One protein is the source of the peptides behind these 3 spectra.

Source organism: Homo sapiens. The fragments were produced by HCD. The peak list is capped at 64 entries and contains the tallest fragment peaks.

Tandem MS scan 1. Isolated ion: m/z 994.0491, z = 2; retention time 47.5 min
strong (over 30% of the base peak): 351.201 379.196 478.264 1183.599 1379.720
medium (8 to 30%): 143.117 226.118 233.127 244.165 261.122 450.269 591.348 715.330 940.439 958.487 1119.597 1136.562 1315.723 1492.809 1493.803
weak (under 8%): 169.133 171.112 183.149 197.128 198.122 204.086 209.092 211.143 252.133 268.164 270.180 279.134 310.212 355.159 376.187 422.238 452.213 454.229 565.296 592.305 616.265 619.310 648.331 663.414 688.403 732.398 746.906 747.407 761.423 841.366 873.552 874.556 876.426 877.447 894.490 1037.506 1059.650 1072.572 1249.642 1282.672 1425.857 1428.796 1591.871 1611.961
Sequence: QPAVVLPVPQPEIM(ox)EVPK
Match confidence: 99%
Peak assignments:
internal AV-28 143.12
internal PV-28 169.13
internal AV 171.11
internal LP-28 183.15
internal PV 197.13
a2 198.12
b2-17 209.09
internal LP 211.14
b2 226.12
y2 244.17
internal PAV 268.16
internal AVV 270.18
internal VLP 310.21
internal QPE 355.16
b4-17 379.20
internal PVPQ 422.24
internal PQPE 452.21
b5-17 478.26
internal PQPEI 565.30
b6-17 591.35
y10^2 592.31
internal PEIM(ox)E 616.27
y5 619.31
internal PVPQPE 648.33
b7-17 688.40
internal PEIM(ox)EV 715.33
y6 732.40
y13^2 746.91
y13^2 isotope 747.41
y8-64 894.49
y8 958.49
y10-64 1119.60
y10 1183.60
y11 1282.67
y12-64 1315.72
y12 1379.72
y13 1492.81
y13 isotope 1493.80
y14 1591.87

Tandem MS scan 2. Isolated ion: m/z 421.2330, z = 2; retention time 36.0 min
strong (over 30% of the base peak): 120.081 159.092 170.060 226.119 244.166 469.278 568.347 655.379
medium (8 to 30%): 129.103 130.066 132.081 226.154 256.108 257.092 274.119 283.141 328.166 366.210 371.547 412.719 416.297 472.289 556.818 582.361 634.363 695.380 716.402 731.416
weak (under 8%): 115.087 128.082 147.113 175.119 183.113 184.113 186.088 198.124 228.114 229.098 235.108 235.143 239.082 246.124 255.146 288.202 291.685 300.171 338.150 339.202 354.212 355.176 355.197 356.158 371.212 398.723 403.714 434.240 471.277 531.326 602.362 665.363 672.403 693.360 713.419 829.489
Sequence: WSVPQPK
Match confidence: 99%
Peak assignments:
y1-18 129.10
y1 147.11
immonium W 159.09
internal PQ-28 198.12
internal PQ 226.12
y2-18 226.15
y4^2 235.14
y2 244.17
a2 246.12
b2-18 256.11
b2 274.12
y3-18 354.21
b3-18 355.18
y3-17 355.20
p-17^2 412.72
y4 469.28
y5 568.35
y6 655.38

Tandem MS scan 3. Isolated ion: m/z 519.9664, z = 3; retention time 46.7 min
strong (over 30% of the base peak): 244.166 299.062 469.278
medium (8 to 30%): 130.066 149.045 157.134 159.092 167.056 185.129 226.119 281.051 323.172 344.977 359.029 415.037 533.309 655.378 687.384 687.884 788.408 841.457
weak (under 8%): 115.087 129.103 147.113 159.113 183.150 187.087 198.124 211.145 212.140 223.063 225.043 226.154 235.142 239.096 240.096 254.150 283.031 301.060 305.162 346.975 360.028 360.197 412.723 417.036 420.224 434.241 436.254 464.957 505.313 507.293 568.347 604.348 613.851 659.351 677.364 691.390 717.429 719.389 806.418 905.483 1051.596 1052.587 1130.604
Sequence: ALPPQPLWSVPQPK
Match confidence: 99%
Peak assignments:
y1-18 129.10
y1 147.11
a2 157.13
immonium W 159.09
b2 185.13
y2-18 226.15
y4^2 235.14
y2 244.17
internal PPQ 323.17
y7-17^2 412.72
internal PPQP 420.22
internal LPPQ 436.25
y4 469.28
b5 507.29
internal PPQPL 533.31
y5 568.35
b6 604.35
y6 655.38
y12^2 687.38
y12^2 isotope 687.88
b7 717.43
internal PPQPLW 719.39
y7 841.46
y9 1051.60

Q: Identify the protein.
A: Beta-casein (CSN2, P05814).

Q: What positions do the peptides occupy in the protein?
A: QPAVVLPVPQPEIMEVPK (86-103), ALPPQPLWSVPQPK (162-175), WSVPQPK (169-175).

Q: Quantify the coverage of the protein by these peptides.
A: 32 of 226 residues (14%).